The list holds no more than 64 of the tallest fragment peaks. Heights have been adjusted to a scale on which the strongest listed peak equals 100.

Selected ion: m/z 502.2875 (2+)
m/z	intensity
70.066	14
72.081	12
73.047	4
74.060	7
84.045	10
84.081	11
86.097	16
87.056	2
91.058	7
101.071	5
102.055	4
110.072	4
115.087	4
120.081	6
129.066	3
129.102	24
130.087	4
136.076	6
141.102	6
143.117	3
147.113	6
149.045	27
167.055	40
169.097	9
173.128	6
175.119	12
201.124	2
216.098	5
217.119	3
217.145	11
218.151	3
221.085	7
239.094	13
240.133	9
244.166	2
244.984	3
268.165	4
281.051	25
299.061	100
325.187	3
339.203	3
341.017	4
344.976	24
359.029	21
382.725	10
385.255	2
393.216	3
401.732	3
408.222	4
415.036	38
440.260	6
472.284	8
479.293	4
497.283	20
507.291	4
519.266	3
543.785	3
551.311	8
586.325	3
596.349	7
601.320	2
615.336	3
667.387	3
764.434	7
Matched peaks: {"175.119": "y1 +R", "440.260": "y4 +PPA", "497.283": "y5 +G", "596.349": "y6 +V", "667.387": "y7 +A", "764.434": "y8 +P", "382.725": "y8 2+", "240.133": "b2 +[Gln->pyro-Glu]-QK", "408.222": "b4 +PA", "507.291": "b5 +V", "84.045": "a1", "479.293": "a5", "70.066": "imm(P)", "72.081": "imm(V)", "84.081": "imm(K-NH3)", "101.071": "imm(Q)"}
Likeliest peptide: [Gln->pyro-Glu]-QKPAVGPPAR (confidence 0.99)
Modifications: cyclisation to pyroglutamate on the N-terminus
Elemental formula: C45H74N14O12
Bond coverage: 6 of 9
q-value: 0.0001
Source protein: Tudor domain-containing protein 3 (Tdrd3, Q91W18)
Species: Mus musculus

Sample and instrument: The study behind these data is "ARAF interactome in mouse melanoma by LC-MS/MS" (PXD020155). Material from Mus musculus was analysed. Sample conditions: strain: NRAS-mutated mouse melanoma cells; material: cultured melanoma cells; medium: HAM F-12 with 10% fetal bovine serum; extract: anti-ARAF immunoprecipitation, on-bead tryptic digest. Protein digestion was performed with trypsin. Peptides were fragmented with HCD and the spectra were recorded on Q Exactive HF-X.